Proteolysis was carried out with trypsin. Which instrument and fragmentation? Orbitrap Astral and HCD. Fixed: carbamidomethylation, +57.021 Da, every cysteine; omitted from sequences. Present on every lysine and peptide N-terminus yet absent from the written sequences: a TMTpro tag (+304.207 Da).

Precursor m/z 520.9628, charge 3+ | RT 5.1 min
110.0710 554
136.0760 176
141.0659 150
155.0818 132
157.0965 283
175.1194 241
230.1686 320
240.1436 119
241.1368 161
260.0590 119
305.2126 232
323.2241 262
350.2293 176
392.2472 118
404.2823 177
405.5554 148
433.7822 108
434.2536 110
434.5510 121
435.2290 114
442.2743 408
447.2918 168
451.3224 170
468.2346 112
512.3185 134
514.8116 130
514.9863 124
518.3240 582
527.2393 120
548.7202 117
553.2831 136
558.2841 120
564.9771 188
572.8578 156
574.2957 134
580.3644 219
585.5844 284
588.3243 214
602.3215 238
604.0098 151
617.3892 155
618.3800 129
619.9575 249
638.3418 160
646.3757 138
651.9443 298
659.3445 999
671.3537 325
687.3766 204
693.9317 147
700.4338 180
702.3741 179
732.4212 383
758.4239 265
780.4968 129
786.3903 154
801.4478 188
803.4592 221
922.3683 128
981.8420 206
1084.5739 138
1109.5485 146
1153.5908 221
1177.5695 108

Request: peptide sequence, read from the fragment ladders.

The 3+ precursor ion, m/z 520.9628, has neutral mass 1559.867 Da.

The y ladder begins at 19.018 (water plus a proton) and is read from the C-terminus:
y1 175.1194: +156.1016 = R
y? 602.3215: +427.2021 = an open gap
y? 659.3445: +57.0230 = G
y? 758.4239: +99.0794 = V
Taking the last y ion from MH+ leaves 802.45 = an open gap

The b series is read from the N-terminus and starts from a proton (1.007):
b1 404.2823: +403.2750 = V with the terminal +304.21
b2 518.3240: +114.0417 = N
b3 617.3892: +99.0652 = V
b4 732.4212: +115.0320 = D
b5 803.4592: +71.0380 = A

Reading, N- to C-terminus: VNVDAVG[gap 427.2021]R (unresolved stretches are given as masses).

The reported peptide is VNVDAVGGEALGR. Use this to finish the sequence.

427.2021: GEALG, 427.207 by calculation
The peptide's calculated mass is 1559.859 Da.

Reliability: very likely
Annotation:
* 175.1194 = y1
* 305.2126 = tag ion
* 404.2823 = b1
* 518.3240 = b2
* 602.3215 = y6
* 617.3892 = b3
* 659.3445 = y7
* 732.4212 = b4
* 758.4239 = y8
* 803.4592 = b5